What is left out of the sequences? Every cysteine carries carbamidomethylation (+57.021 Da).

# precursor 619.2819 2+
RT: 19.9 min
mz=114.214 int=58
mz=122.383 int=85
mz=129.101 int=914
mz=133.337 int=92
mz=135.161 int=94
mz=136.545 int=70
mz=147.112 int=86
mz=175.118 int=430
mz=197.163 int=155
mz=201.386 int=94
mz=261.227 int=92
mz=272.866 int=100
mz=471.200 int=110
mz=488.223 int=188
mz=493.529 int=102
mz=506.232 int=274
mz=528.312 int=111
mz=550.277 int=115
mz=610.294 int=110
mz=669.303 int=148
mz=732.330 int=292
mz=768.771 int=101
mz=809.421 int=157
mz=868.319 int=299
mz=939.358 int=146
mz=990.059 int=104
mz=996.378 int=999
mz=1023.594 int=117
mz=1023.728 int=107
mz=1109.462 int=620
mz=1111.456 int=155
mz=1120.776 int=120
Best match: KLGASCDW[+15.9949]ER - moderate
What each peak is:
m/z 175.118: y1
m/z 506.232: y3
m/z 868.319: y6
m/z 939.358: y7
m/z 996.378: y8
m/z 1109.462: y9
m/z 732.330: b7
m/z 488.223: y3-H2O

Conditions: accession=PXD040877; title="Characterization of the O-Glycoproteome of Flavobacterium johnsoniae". The origin of the sample is Flavobacterium johnsoniae UW101. Sample conditions: strain: UW101; material: soluble fraction; extract: SDS-PAGE gel bands, trypsin digest. Proteolytic enzyme: trypsin. Recorded on Orbitrap Fusion Lumos.